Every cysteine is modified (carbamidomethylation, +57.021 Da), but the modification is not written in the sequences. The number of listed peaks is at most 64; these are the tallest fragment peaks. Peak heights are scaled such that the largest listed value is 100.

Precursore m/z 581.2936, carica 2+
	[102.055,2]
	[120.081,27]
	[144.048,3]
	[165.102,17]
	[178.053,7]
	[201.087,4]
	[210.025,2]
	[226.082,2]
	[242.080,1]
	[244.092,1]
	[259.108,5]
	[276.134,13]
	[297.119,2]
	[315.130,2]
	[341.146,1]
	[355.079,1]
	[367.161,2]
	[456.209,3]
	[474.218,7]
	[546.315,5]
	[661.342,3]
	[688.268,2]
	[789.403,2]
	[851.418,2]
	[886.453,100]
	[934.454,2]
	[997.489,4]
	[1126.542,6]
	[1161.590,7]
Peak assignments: 546.315: y4, 661.342: y5 +D, 789.403: y6 +Q, 886.453: y7 +P, 276.134: b2 +FQ, 997.489: y8-17, 259.108: b2-17, 244.092: internal QD, 341.146: internal PQD, 120.081: imm(F)
Putative peptide: FQPQDGKWR (near certain, 99%)
Modified residues: none
Chemical formula: C53H76N16O14
Error: -0.0 ppm
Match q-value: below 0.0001
From protein: NADH-quinone oxidoreductase subunit G (nuoG, Q8XCX2)

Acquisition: Sample from Escherichia coli. For digestion, trypsin was used. Note that the instrument was Q Exactive Plus. These are deconvoluted peaks, so an ion of higher charge, the precursor included, can appear at its 1+ m/z.